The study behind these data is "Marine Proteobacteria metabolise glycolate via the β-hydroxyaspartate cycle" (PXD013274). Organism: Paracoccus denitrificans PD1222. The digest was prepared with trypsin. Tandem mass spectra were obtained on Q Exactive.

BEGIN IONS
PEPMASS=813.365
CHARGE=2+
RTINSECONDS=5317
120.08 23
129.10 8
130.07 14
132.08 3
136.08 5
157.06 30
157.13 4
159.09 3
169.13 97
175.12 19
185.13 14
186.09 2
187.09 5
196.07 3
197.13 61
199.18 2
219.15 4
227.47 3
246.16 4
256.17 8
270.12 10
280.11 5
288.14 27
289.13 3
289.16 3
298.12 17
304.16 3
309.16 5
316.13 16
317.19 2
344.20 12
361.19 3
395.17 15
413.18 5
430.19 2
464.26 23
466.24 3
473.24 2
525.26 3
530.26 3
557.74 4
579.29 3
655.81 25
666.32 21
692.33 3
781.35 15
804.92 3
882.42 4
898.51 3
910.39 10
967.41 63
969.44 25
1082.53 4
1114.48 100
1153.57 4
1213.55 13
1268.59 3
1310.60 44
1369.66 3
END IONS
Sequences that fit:
* EWPVFGEDSDFAAR, almost certain
Modified residues: none
Elemental formula: C74H100N18O24
Calculated monoisotopic mass: 1624.7158 Da
Explained intensity: 76%
Backbone bonds with an ion: 12 of 13
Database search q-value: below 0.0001
Protein: Transcriptional regulator, Fis family (Pden_4989, A1BC05)
Measured neutral mass: 1624.715 Da
Order taken from the database: E1-W2
What each peak is:
m/z 1114.48: y10
m/z 169.13: PV-CO internal
m/z 967.41: y9
m/z 197.13: PV internal
m/z 1310.60: y12
m/z 288.14: a2
m/z 655.81: y12^2
m/z 120.08: imm F
m/z 464.26: y4
m/z 666.32: y6
m/z 175.12: y1
m/z 298.12: b2-H2O
m/z 316.13: b2
m/z 395.17: b3-H2O
m/z 781.35: y7
m/z 1213.55: y11
m/z 344.20: PVF internal
m/z 910.39: y8
m/z 413.18: b3
m/z 557.74: y10^2
m/z 246.16: y2
m/z 159.09: imm W
m/z 530.26: PVFGE internal
m/z 304.16: VFG internal
m/z 579.29: y5
m/z 317.19: y3